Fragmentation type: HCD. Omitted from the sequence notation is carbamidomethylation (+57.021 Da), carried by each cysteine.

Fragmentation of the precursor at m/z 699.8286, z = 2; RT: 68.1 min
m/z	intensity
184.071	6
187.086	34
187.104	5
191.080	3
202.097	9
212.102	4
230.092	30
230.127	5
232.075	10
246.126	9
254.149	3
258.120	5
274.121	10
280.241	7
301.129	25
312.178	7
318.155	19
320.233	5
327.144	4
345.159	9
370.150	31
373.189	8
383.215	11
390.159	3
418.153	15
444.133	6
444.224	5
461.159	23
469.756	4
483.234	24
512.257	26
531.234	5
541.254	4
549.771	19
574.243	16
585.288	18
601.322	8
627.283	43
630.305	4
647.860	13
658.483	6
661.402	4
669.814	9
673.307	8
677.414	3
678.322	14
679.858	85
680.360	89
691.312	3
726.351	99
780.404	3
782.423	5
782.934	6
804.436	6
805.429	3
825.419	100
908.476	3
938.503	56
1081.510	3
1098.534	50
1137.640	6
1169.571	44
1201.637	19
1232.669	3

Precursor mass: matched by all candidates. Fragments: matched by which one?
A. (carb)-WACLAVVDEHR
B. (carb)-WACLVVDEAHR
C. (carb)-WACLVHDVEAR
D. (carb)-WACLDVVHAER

Pick B, (carb)-WACLVVDEAHR.

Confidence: 0.99
Ion assignments:
- 312.178: y2 +HR
- 383.215: y3 +A
- 512.257: y4 +E
- 627.283: y5 +D
- 726.351: y6 +V
- 825.419: y7 +V
- 938.503: y8 +L
- 469.756: y8(2+)
- 1098.534: y9 +C
- 549.771: y9(2+)
- 1169.571: y10 +A
- 585.288: y10(2+)
- 230.092: b1 +(carb)-W
- 301.129: b2 +A
- 461.159: b3 +C
- 574.243: b4 +L
- 673.307: b5 +V
- 1081.510: y9-NH3
- 541.254: y9-NH3(2+)
- 202.097: a1
- 691.312: prec-NH3(2+)
- 232.075: int. AC
- 246.126: int. CL-CO
- 274.121: int. CL
- 345.159: int. ACL
- 373.189: int. CLV
- 444.224: int. ACLV